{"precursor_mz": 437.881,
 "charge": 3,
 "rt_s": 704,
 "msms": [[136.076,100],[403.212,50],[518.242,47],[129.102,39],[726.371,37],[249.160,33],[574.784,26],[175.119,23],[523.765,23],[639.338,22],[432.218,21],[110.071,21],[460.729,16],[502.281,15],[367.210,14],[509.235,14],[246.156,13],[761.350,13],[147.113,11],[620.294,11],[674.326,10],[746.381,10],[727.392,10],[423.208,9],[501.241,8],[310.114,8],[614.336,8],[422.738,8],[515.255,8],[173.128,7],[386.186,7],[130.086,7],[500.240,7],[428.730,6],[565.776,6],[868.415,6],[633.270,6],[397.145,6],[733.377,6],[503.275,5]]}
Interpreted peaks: 175.119: y1, 403.212: y3, 502.281: y4, 639.338: y5, 726.371: y6, 432.218: y7(2+), 460.729: y8(2+), 518.242: y9(2+), 574.784: y10(2+), 386.186: y3-17, 423.208: y7-18(2+), 509.235: y9-18(2+), 565.776: y10-18(2+), 249.160: a2, 310.114: internal DGH, 397.145: internal DGHS, 110.071: immonium H, 136.076: immonium Y
Top candidate: YLDGHSHVPMR
Est. probability: 0.99
Modifications: none
Elemental formula: C57H86N18O16S
From protein: Putative PAS/PAC sensor protein (Amuc_1516, B2ULF0)
Residues: 84-94
Measured neutral mass: 1310.621 Da
Stretches of unproven order: P9-M10

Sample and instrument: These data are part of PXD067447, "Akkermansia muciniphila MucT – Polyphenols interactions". Organism of origin: Akkermansia muciniphila ATCC BAA-835. The study examines how the gut bacterium Akkermansia muciniphila MucT adapts at the proteome level to dietary proanthocyanidins, with attention to iron acquisition and xenosiderophore uptake. Cultures were grown in basal medium with cranberry PACs, grape skin PACs, urolithin A or a vehicle control, in triplicate, and harvested after 12 and 21 hours. The sample: strain: MucT (ATCC BAA-835); material: cells; medium: basal medium; treatment: vehicle control; time: 12 h. Proteins were subjected to digestion with trypsin. Measured on Orbitrap Exploris 480 (HCD).